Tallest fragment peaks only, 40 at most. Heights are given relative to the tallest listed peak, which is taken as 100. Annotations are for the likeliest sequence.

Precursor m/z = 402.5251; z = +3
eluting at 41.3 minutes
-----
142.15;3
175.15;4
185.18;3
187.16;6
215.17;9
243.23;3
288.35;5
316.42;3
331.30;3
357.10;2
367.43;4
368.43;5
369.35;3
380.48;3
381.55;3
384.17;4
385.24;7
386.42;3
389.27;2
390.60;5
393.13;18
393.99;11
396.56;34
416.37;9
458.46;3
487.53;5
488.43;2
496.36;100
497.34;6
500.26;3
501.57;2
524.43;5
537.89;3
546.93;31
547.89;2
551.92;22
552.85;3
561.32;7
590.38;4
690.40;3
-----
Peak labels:
ion	m/z
y_1 +R	175.15
y_4 +MHG	500.26
y_7++ +SLM	416.37
y_8++ +C[+57.0215]	496.36
y_9++ +T	546.93
b_2 +LT	215.17
a_2	187.16
precursor-H2O+++	396.56
Sequence: LTC[+57.0215]SLMMHGR
How sure: 99%
Also possible: none in contention
Monoisotopic mass: 1204.5515 Da
Backbone bonds with an ion: 5 of 9
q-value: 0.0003
Residues whose order the peaks leave open: S4-M6, M7-G9

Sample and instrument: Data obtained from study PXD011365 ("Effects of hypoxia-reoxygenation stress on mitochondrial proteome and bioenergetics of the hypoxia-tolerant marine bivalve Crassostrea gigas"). The sample was taken from Magallana gigas. Recorded for this sample: material: gill mitochondria; extract: phosphoprotein-enriched mitochondrial proteins. The proteins underwent trypsin digestion. Ions fragmented via CID. The fragment scans are low resolution (about ±0.5 m/z).